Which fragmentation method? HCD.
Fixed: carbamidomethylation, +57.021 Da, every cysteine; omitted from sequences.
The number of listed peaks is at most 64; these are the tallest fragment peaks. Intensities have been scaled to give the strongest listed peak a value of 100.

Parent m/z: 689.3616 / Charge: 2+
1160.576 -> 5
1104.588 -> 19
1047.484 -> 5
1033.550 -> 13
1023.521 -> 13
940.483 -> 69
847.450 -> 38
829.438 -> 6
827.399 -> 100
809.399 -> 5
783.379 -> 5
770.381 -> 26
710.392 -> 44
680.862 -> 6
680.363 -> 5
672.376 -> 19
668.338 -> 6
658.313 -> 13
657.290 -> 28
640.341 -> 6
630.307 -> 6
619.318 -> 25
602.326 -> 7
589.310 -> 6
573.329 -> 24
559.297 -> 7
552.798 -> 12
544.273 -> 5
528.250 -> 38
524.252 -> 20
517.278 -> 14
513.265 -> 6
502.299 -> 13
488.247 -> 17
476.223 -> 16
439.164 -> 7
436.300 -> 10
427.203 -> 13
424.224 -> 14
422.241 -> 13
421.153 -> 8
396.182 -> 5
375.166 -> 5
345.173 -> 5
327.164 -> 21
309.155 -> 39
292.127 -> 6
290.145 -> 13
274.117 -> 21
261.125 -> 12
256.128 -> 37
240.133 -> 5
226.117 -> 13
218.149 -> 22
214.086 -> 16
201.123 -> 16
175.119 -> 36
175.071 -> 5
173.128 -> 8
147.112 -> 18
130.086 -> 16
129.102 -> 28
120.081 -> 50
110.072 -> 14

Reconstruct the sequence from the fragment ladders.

Since the precursor at m/z 689.3616 has charge 2+, its neutral mass is 1376.709 Da.

From a start of water plus a proton (19.018), the y ions read from the C-terminal end:
y1 147.112: +128.094 = K
y2 218.149: +71.037 = A
y 502.299: +284.150 = a mass that would fit Q + R
y 573.329: +71.030 = A
y 710.392: +137.063 = H
y 847.450: +137.058 = H
y 1033.550: +186.100 = a mass that would fit S + V
y 1104.588: +71.038 = A
Last y -> MH+ (whole peptide): 273.13 = a mass that would fit C(+57.02) + L/I, or S + W

b-ion ladder, read starting at the N-terminus, from a single proton (1.007):
b2 175.071: +174.064 = possibly S + S
b4 345.173: +170.102 = a mass that would fit A + V, or G + L/I
b 668.338: +323.165 = a gap, not read here
b 1047.484: +379.146 = a gap, not read here
b 1160.576: +113.092 = L/I
Whole peptide (MH+, less water) minus the last b ion: 199.13 = a mass that would fit A + K

Across the two ladders, b 175.071 to the complement of y 1104.588: 99.06 = V
Across the two ladders, b 1047.484 to the complement of y 502.299: 171.06 = a mass that would fit G + N

Sequence with mass gaps: [gap 174.064]VA[gap 186.100]HHA[gap 171.06]LAK. Leu and Ile weigh the same, so both are written L.

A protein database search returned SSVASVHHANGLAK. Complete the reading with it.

The gap of 174.064 is SS, calculated 174.064.
The gap of 186.100 is SV, calculated 186.100.
The gap of 171.06 is NG, calculated 171.064.
The whole peptide comes to 1376.716 Da, against 1376.709 measured.

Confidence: 0.99
What each peak is: 147.11 y1; 218.15 y2; 502.30 y5; 573.33 y6; 710.39 y7; 847.45 y8; 1033.55 y10; 517.28 y10++; 1104.59 y11; 552.80 y11++; 602.33 y12++; 175.07 b2; 345.17 b4; 668.34 b7; 1047.48 b11; 524.25 b11++; 1160.58 b12; 129.10 y1-H2O; 130.09 y1-NH3; 201.12 y2-NH3; 256.13 b3-H2O; 327.16 b4-H2O; 513.27 b6-H2O; 640.34 a7; 680.36 precursor-H2O++; 110.07 imm(H); 680.86 precursor-H2O++ isotope
Apparently also in the isolation window: GSFM[+15.9949]LGLETHDR (2+, m/z 689.82): 175.12 y1; 290.15 y2; 292.13 b3; 427.20 y3; 439.16 b4; 528.25 y4; 657.29 y5; 770.38 y6; 827.40 y7; 940.48 y8